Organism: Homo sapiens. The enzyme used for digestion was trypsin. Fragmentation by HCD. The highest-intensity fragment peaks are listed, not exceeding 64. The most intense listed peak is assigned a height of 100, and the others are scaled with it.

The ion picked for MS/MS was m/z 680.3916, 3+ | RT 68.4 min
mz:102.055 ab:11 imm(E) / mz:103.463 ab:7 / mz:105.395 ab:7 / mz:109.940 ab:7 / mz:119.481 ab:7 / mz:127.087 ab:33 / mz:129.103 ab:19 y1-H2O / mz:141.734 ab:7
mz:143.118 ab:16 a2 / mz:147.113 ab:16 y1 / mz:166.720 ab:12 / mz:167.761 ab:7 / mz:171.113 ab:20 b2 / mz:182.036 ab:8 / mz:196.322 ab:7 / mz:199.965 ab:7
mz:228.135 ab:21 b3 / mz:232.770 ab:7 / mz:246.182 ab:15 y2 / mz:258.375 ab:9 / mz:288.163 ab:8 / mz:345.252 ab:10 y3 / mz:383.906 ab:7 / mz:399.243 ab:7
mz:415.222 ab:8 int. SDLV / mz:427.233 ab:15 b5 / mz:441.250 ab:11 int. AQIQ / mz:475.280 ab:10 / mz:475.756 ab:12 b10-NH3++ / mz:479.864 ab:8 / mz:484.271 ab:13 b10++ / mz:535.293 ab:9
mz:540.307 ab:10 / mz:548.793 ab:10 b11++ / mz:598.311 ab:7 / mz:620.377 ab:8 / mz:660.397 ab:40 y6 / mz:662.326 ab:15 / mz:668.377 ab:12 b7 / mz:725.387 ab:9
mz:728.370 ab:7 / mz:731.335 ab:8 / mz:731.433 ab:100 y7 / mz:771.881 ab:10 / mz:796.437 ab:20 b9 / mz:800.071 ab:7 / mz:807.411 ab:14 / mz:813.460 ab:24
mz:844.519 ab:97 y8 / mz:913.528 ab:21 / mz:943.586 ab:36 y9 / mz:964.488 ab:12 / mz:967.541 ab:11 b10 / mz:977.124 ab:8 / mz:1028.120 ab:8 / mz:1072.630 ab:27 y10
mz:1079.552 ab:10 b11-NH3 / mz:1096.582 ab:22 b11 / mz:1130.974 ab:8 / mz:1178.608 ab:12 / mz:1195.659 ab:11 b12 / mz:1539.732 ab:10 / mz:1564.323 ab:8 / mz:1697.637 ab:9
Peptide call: VAGAQIQGAK[+43.0058]EVLASDLVVK 99%
Modifications: carbamylation on K10
Theoretical neutral mass: 2038.1423 Da
Intensity explained: 60%
From protein: NAD(P) transhydrogenase, mitochondrial (NNT, Q13423)
Protein positions: 108-127
Stretches of unproven order: V1-A2, A4-Q5, I6-Q7, G8-A9, S15-L17